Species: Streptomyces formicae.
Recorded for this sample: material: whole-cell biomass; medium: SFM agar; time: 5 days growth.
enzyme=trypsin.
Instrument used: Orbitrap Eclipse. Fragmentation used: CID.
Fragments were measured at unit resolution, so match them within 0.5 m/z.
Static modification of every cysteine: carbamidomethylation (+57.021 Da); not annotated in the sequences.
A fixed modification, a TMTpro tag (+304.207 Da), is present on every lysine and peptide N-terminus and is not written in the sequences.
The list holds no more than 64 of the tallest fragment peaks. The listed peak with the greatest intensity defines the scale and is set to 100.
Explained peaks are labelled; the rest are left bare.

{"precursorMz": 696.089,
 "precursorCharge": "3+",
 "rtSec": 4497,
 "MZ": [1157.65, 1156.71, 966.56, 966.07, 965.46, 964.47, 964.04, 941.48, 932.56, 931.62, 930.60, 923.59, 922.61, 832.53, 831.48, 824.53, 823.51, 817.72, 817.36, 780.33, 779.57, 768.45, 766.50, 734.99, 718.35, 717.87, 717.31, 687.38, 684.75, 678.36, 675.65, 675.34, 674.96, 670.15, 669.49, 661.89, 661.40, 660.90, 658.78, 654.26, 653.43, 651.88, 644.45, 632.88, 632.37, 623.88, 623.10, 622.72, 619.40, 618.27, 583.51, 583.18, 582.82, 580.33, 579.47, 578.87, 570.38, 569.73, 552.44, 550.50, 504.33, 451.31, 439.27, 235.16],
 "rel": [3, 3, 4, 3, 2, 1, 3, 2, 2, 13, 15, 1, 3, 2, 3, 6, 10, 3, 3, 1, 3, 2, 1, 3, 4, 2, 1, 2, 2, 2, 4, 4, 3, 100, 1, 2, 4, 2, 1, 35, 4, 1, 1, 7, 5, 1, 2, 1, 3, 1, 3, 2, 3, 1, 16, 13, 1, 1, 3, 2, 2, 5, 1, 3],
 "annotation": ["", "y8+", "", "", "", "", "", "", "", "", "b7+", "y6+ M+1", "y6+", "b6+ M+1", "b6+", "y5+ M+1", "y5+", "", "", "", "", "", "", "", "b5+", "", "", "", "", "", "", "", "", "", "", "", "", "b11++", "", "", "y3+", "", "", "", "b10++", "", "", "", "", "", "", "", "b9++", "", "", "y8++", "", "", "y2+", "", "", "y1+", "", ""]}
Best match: AGADVLVPHVGLTTK (prob. 0.99)
PTMs: only the fixed ones; Intensity explained: 24%; Cleavages seen: 9 of 14; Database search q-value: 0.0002; Protein match: TIM-barrel signal transduction protein (KY5_0241c, A0A291Q0J3); Residues: 172-186; Stretches of unproven order: A1-V5, P8-H9